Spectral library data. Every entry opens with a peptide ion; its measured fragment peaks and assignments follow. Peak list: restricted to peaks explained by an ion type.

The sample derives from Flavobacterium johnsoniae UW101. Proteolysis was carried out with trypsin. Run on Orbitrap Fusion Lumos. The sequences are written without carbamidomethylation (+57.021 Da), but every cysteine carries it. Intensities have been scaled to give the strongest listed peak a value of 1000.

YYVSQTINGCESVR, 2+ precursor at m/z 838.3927
159.112	49 <int VS-CO>
175.119	115 <y1>
187.107	60 <int VS>
216.098	58 <int SQ>
299.139	1000 <a2>
327.134	646 <b2>
361.219	71 <y3>
426.202	104 <b3>
650.294	77 <y5>
707.314	196 <y6>
804.334	94 <y7-NH3>
821.357	531 <y7>
934.442	406 <y8>
1018.461	90 <y9-NH3>
1035.490	639 <y9>
1146.527	111 <y10-NH3>
1163.547	171 <y10>
1232.563	94 <y11-H2O>
1233.561	170 <y11-NH3>
1250.579	817 <y11>
1349.652	257 <y12>
Assignment confidence: near certain, 99%

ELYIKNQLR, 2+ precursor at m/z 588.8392
136.075	710 <imm(Y)>
175.118	282 <y1>
215.138	641 <a2>
243.134	448 <b2>
329.703	161 <y5 2+>
406.194	164 <b3>
467.776	311 <y7 2+>
530.304	533 <y4>
579.835	310 <parent-H2O 2+>
658.397	1000 <y5>
771.483	568 <y6>
934.544	559 <y7>
Assignment confidence: near certain, 99%

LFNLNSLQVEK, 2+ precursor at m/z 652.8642
120.080	599 <imm(F)>
129.102	49 <y1-H2O>
130.086	42 <y1-NH3>
147.113	115 <y1>
200.139	193 <int NL-CO>
228.134	146 <int NL>
233.165	1000 <a2>
242.150	39 <int LQ>
258.145	102 <y2-H2O>
261.160	378 <b2>
262.119	187 <int FN>
276.156	133 <y2>
315.167	66 <int LNS>
329.182	55 <int SLQ>
375.203	333 <b3>
375.225	153 <y3>
429.210	42 <int NLNS>
443.225	85 <int NSLQ>
485.272	75 <y4-H2O>
486.257	98 <y4-NH3>
503.283	198 <y4>
616.367	140 <y5>
703.399	360 <y6>
800.416	107 <y7-NH3>
817.442	754 <y7>
913.498	65 <y8-NH3>
930.525	421 <y8>
1027.542	205 <y9-NH3>
1044.568	848 <y9>
1174.610	82 <y10-NH3>
1191.636	161 <y10>
Assignment confidence: near certain, 99%